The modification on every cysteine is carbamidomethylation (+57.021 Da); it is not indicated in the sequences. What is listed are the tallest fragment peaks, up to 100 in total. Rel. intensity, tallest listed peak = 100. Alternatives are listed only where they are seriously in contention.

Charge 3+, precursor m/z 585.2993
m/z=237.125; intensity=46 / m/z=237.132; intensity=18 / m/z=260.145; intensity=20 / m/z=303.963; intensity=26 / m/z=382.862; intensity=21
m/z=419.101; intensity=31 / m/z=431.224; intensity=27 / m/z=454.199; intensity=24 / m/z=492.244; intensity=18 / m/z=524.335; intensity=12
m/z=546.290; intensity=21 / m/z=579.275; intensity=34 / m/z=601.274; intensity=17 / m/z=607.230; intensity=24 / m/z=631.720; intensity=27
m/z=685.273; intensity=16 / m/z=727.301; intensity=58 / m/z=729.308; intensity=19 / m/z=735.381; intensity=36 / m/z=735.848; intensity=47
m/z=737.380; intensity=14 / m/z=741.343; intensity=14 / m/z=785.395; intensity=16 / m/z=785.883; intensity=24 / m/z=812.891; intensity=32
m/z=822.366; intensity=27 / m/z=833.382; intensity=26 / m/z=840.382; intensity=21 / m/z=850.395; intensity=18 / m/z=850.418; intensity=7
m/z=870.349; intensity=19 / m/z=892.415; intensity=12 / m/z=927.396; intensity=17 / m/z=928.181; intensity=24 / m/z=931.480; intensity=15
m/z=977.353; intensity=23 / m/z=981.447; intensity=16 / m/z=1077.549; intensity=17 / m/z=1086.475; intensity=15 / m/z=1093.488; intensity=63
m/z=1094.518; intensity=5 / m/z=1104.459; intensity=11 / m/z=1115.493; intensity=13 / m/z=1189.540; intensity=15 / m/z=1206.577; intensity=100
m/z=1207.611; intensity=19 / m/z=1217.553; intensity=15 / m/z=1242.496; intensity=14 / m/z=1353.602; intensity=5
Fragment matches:
492.244	int. TYIN
579.275	y5
735.381	y6
735.848	y12++
785.395	y13++
833.382	y7-NH3
850.395	y7
1093.488	y9
1189.540	y10-NH3
1206.577	y10
Likeliest peptide: LAVTYINEDRPDGYK [almost certain]
Modified residues: none; Formula: C78H120N20O26; Calculated mass: 1752.8683 Da; Matched intensity: 32%; Bonds covered: 7 of 14; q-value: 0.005; Protein: Si:ch211-262h13.5 (si:ch211-262h13.5, A0A8D0AD18); Position in protein: 50-64; Order not shown by the fragments: L1-A2, T4-Y5, N7-E8, P11-K15

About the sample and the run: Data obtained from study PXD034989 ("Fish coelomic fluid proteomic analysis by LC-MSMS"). Proteins were cut into peptides with trypsin. Mass spectrometer used: timsTOF Pro.